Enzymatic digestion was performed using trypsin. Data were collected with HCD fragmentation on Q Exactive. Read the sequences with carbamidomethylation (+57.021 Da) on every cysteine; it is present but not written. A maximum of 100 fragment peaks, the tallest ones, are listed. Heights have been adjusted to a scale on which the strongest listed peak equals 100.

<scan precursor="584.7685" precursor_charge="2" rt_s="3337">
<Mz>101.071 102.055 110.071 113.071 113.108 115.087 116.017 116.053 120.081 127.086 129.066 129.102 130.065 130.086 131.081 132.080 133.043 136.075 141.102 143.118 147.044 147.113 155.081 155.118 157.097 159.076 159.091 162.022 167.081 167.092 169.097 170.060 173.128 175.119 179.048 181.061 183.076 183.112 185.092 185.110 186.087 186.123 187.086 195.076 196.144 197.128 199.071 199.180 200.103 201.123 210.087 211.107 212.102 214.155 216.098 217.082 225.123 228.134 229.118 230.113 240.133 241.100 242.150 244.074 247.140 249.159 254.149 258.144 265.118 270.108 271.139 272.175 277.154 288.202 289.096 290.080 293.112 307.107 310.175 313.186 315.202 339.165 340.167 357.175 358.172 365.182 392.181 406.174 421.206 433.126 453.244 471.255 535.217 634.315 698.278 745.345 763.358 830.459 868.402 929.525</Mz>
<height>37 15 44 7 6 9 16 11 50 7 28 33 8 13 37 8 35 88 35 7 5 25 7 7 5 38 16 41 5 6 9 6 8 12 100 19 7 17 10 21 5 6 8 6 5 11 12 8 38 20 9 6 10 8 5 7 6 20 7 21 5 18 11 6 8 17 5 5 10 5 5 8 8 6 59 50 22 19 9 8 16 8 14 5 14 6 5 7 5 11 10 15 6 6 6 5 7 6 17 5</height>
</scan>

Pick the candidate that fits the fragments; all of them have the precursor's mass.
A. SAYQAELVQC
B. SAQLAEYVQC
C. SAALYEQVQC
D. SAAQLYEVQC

SAAQLYEVQC, labeled D. The matched b and y ions number 5 for A, 7 for B, 6 for C and 11 for D.

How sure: 0.99
Matched peaks:
y1	179.048
imm. Y	136.075
y2-18	289.096
y2-17	290.080
b2	159.076
imm. Q	101.071
a2	131.081
imm. C(cam)	133.043
b3	230.113
y2	307.107
b5	471.255
imm. E	102.055
b4	358.172
b3-18	212.102
b5-18	453.244
int. AQL	313.186
int. EVQ-18	339.165
y3	406.174
b7	763.358
y4	535.217
b6	634.315
y5	698.278
int. YEV	392.181
int. AAQ	271.139
b7-18	745.345
int. EVQ	357.175